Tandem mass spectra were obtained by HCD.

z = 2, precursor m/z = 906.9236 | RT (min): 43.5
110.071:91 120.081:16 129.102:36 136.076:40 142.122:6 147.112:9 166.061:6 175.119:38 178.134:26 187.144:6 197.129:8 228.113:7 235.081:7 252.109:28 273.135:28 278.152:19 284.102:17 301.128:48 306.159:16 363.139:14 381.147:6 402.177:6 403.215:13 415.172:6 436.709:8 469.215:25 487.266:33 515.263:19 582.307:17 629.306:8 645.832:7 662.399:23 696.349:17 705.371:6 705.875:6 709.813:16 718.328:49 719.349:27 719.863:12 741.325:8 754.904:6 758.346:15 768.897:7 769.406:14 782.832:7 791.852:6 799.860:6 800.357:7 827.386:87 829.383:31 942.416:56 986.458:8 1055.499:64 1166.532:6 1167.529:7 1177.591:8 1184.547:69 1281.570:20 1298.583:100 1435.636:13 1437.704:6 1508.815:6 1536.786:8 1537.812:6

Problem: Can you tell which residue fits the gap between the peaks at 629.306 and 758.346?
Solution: That is a gap of 129.040, so it matches glutamate (E) (residue mass 129.043).

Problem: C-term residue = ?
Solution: Residue: arginine (R).

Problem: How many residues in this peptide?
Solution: 14 residues long.

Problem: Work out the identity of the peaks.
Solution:
175.119 → y1 +R
306.159 → y2 +M
582.307 → y4 +LY
696.349 → y5 +N
827.386 → y6 +M
942.416 → y7 +D
1055.499 → y8 +L
1184.547 → y9 +E
1298.583 → y10 +N
1435.636 → y11 +H
718.328 → y11 2+
799.860 → y12 2+ +Y
515.263 → b4
629.306 → b5 +N
758.346 → b6 +E
986.458 → b8 +LD
1166.532 → y9-H2O
1167.529 → y9-NH3
1281.570 → y10-NH3
709.813 → y11-NH3 2+
197.129 → b2-H2O
741.325 → b6-NH3
187.144 → a2
487.266 → a4
252.109 → internal-HN
273.135 → internal-YH-CO
301.128 → internal-YH
402.177 → internal-TYH
415.172 → internal-YHN
110.071 → immonium H
136.076 → immonium Y
800.357 → y12 2+ 13C

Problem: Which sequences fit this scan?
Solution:
1. ITYHNELDMNLYMR (99%)

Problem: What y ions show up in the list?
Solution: y1, y2, y4, y5, y6, y7, y8, y9, y10, y11 and y12.

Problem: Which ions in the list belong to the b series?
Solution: b4, b5, b6 and b8.

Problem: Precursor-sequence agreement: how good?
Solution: The mass error is -0.5 ppm, as the calculated m/z is 906.9240.